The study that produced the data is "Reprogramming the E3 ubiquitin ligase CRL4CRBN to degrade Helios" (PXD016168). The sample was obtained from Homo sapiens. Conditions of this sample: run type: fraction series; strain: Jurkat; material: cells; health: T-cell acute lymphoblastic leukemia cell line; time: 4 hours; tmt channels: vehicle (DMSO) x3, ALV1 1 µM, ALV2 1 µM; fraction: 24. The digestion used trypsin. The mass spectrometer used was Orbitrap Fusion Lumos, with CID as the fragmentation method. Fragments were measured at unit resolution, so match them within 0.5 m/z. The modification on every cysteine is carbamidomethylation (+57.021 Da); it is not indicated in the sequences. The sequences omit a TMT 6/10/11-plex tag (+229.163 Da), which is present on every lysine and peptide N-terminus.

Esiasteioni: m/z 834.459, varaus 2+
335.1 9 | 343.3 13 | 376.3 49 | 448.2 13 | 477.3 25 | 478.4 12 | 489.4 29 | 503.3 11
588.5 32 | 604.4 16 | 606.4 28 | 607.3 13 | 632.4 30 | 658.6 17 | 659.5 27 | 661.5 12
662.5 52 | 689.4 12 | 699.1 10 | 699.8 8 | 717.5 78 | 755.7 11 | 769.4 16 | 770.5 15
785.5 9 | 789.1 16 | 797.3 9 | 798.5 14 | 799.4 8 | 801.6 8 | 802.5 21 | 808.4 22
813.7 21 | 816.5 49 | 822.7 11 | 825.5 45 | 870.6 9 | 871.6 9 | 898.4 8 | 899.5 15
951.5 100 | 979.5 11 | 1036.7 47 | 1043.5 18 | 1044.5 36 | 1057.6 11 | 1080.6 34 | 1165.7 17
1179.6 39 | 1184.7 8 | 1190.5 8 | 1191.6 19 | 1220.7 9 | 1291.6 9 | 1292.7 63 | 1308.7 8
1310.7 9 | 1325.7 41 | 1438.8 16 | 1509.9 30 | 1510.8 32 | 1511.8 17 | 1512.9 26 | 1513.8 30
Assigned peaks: b_1 343.3, y_1 376.3, y_2 489.4, b_2 503.3, y_3 588.5, a_3 604.4, b_3 632.4, a_4 661.5, b_4 689.4, y_4 717.5, prec-18^2 825.5, b_6 951.5, y_6 979.5, y_7 1036.7, b_7 1080.6, y_8 1165.7, b_8 1179.6, b_9 1292.7, y_9 1325.7
Ranked matches:
- LCEGFN(deam)EVLK 99%
Share of listed intensity explained: 47%
Bond coverage: 8 of 9
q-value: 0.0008
Protein: Coiled-coil-helix-coiled-coil-helix domain-containing protein 2 (CHCHD2, Q9Y6H1)
Species: Homo sapiens
Neutral mass: 1666.903 Da
Order not fixed by the main ion series: F5-N6